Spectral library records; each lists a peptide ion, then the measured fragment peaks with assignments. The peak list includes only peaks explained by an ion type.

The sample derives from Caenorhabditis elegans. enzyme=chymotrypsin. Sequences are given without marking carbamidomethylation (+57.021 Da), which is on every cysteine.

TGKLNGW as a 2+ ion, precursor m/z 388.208
86.097: 142 (imm L/I)
131.082: 161 (a2)
141.066: 42 (b2-H2O)
159.077: 156 (b2)
159.092: 999 (imm W)
187.087: 90 (y1-H2O)
205.097: 580 (y1)
244.108: 135 (y2-H2O)
262.119: 352 (y2)
285.156: 97 (int(LNG))
287.172: 143 (b3)
299.208: 225 (int(GKL))
356.230: 67 (int(KLN))
358.151: 82 (y3-H2O)
372.262: 34 (a4)
376.162: 56 (y3)
382.245: 390 (b4-H2O)
400.256: 298 (b4)
413.252: 127 (int(GKLN))
471.233: 28 (y4-H2O)
472.220: 76 (y4-NH3)
497.274: 32 (b5-NH3)
514.299: 30 (b5)
553.311: 38 (b6-H2O)
571.322: 70 (b6)
600.316: 79 (y5-NH3)
617.341: 65 (y5)
657.337: 254 (y6-NH3)
674.363: 114 (y6)
Confidence: confident